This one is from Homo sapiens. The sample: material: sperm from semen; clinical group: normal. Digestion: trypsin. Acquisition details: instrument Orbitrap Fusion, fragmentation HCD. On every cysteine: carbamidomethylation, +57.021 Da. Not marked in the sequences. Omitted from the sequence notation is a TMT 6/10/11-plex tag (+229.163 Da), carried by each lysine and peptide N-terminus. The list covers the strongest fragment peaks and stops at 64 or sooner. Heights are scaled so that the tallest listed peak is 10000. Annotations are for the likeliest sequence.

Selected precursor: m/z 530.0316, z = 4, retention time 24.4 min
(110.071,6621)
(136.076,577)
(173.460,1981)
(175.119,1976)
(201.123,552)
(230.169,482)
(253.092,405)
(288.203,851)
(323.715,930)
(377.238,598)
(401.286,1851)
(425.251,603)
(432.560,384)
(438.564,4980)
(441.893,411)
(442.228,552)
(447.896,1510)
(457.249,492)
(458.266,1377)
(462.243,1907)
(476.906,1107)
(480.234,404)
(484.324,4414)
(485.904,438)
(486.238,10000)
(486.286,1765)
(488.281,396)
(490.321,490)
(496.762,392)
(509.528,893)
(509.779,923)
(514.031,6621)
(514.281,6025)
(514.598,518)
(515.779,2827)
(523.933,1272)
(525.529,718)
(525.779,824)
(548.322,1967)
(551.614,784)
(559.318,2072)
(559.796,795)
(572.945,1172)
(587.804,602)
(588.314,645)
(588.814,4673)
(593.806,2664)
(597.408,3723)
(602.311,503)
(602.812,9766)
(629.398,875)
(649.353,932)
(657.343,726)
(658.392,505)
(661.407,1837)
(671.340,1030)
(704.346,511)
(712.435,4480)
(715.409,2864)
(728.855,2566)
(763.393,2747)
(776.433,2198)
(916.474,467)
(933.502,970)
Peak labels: 175.119 (y1 +R); 288.203 (y2 +L); 401.286 (y3 +L); 548.322 (y4 +M(ox)); 661.407 (y5 +L); 776.433 (y6 +D); 457.249 (y7^2 +H); 377.238 (b1 +F); 490.321 (b2 +L); 323.715 (b3^2 +R); 458.266 (b6^2 +PGD); 515.779 (b7^2 +D); 602.812 (b9^2 +SS); 671.340 (b10^2 +H); 447.896 (b10^3); 728.855 (b11^2 +D); 486.238 (b11^3); 523.933 (b12^3 +L); 572.945 (b13^3 +M(ox)); 484.324 (y4-CH4SO); 597.408 (y5-CH4SO); 712.435 (y6-CH4SO); 425.251 (y7-CH4SO^2); 629.398 (b3-NH3); 593.806 (b9-H2O^2); 514.031 (parent-CH4SO^4); 525.529 (parent-H2O^4); 525.779 (parent-NH3^4); 253.092 (internal-HD); 110.071 (Imm-H); 230.169 (intact tag); 514.281 (parent-CH4SO^4 13C)
Peptide matches: {"FLRPGDDSSHDLM(ox)LLR": "firm, 99%"}
Theoretical neutral mass: 2116.0938 Da | Matched intensity: 69% | Source protein: Prostate-specific antigen (KLK3, P07288) | Residues: 110-125 | Species: Homo sapiens